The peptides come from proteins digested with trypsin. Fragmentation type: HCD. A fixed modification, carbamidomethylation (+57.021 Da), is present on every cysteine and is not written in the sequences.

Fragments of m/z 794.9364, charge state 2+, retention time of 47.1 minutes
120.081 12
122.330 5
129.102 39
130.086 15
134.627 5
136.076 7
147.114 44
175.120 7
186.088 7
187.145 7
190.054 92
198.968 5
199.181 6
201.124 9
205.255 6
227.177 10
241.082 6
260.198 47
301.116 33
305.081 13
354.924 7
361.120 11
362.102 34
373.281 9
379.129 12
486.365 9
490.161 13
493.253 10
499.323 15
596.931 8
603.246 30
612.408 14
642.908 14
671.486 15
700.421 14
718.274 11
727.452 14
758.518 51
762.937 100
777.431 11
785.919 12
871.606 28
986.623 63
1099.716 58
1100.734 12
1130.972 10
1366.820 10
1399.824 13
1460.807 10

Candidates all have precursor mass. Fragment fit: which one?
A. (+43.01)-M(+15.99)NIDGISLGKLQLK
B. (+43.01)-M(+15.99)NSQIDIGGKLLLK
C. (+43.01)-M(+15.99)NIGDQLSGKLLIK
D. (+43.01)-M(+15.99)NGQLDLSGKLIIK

Answer: D ((+43.01)-M(+15.99)NGQLDLSGKLIIK). The matched b and y ions number 3 for A, 6 for B, 9 for C and 12 for D.

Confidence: probable, 90%
Fragment annotation:
129.102: y1-H2O
130.086: y1-NH3
147.114: y1
186.088: internal-GQ
199.181: internal-LI-CO
201.124: internal-LS
227.177: internal-LI
260.198: y2
373.281: y3
486.365: y4
603.246: b5
642.908: y12^2
671.486: y6
718.274: b6
758.518: y7
785.919: precursor-H2O^2
871.606: y8
986.623: y9
1099.716: y10